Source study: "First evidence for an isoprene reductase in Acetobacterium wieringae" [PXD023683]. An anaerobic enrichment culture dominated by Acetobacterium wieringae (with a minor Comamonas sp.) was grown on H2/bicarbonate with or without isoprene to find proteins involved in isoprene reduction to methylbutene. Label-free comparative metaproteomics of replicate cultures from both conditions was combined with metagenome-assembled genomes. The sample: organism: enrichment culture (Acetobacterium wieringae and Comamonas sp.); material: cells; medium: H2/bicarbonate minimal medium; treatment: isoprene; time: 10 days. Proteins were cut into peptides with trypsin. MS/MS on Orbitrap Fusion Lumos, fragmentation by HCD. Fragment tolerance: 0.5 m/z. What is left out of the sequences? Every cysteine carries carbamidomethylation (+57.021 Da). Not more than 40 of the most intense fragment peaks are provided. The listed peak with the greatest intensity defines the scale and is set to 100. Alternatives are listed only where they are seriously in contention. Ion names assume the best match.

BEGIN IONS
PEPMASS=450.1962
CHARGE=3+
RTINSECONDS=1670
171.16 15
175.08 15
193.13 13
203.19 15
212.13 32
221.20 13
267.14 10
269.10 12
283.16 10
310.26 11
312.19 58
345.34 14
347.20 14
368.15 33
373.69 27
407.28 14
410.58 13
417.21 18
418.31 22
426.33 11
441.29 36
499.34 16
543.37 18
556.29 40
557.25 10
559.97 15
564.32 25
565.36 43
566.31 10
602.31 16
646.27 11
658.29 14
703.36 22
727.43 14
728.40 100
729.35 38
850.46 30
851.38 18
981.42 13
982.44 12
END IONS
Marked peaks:
y1 +R 175.08
y2 +H 312.19
y3 +E 441.29
y3²⁺ 221.20
y4 +D 556.29
y5 +F 703.36
y6 +F 850.46
y7 +M 981.42
y8²⁺ +H 559.97
y8³⁺ 373.69
b3 +TEH 368.15
b4 +M 499.34
b5 +F 646.27
a2 203.19
y4+i 557.25
y6+i 851.38
Peptide: TEHMFFDEHR - almost certain
Calculated monoisotopic mass: 1347.5666 Da | Error: +0.1 ppm | Intensity explained: 43% | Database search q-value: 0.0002 | Stretches of unproven order: T1-E2